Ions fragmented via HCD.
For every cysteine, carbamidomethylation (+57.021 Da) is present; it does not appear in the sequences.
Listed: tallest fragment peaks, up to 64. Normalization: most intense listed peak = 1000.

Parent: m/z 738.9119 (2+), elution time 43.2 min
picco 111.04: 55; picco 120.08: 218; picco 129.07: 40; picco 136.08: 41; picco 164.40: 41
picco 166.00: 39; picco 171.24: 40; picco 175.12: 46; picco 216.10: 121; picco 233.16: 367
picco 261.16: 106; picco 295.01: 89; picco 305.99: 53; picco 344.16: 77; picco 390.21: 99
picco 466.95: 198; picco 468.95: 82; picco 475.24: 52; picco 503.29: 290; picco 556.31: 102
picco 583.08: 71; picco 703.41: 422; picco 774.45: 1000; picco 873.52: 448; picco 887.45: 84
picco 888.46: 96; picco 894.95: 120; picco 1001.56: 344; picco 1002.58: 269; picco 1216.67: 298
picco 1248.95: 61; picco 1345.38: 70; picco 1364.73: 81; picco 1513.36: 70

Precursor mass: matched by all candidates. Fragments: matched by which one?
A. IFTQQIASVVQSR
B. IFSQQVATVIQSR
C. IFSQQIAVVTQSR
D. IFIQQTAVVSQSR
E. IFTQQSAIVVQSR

B
Totals of matched b and y ions: 4 for A, 8 for B, 6 for C, 4 for D and 4 for E.

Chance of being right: 0.99
Peak labels:
175.12  y1
390.21  y3
503.29  y4
703.41  y6
774.45  y7
873.52  y8
1216.67  y11
261.16  b2
556.31  y10-H2O++
233.16  a2
216.10  int(SQ)
344.16  int(SQQ)
120.08  F immonium